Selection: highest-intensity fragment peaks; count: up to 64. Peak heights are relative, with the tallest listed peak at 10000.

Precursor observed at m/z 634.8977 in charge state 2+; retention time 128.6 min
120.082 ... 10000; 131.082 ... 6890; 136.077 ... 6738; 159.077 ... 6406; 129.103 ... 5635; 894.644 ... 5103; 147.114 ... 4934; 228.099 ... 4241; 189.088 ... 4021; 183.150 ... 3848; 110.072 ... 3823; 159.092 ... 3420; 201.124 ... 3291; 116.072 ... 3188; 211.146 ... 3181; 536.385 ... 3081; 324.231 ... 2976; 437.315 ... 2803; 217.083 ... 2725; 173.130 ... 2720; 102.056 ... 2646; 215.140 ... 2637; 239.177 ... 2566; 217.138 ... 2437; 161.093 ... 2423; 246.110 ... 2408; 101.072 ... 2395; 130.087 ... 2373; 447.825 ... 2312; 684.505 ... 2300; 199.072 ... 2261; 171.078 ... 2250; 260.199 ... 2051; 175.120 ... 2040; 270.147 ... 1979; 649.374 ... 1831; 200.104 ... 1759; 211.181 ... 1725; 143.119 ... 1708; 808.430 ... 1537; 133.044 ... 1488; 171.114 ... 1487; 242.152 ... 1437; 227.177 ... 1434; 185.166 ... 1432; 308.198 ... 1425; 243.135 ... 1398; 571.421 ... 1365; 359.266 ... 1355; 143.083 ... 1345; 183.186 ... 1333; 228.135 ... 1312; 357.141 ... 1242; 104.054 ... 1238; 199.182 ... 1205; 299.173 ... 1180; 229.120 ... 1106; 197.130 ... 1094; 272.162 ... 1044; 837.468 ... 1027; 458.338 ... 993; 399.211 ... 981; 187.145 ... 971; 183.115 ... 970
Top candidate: SASEPIILVVLK (99%)
Calculated mass: 1267.7751 Da
Intensity explained: 38%
Bond coverage: 9 of 11
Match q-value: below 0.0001
From protein: MIF4G domain-containing protein (CAALFM_C203550CA, A0A1D8PGW7)
Position in protein: 179-190
Residues whose order the peaks leave open: S1-A2, P5-I6
Annotated peaks: {"immonium E": 102.056, "y1-H2O+": 129.103, "y1-NH3+": 130.087, "a2+": 131.082, "y1+": 147.114, "b2+": 159.077, "b3-H2O+": 228.099, "b3+": 246.110, "y2+": 260.199, "PII internal": 324.231, "b4-H2O+": 357.141, "y3+": 359.266, "PIIL internal": 437.315, "y8++": 447.825, "y4+": 458.338, "PIILV internal": 536.385, "y5+": 571.421, "y6+": 684.505, "y8+": 894.644}

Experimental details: The sample material stems from Candida albicans. Conditions of this sample: material: isolated mitochondria; extract: FASP trypsin digest. Digestion of the proteins employed trypsin. Spectra were recorded on LTQ Orbitrap Elite using HCD fragmentation.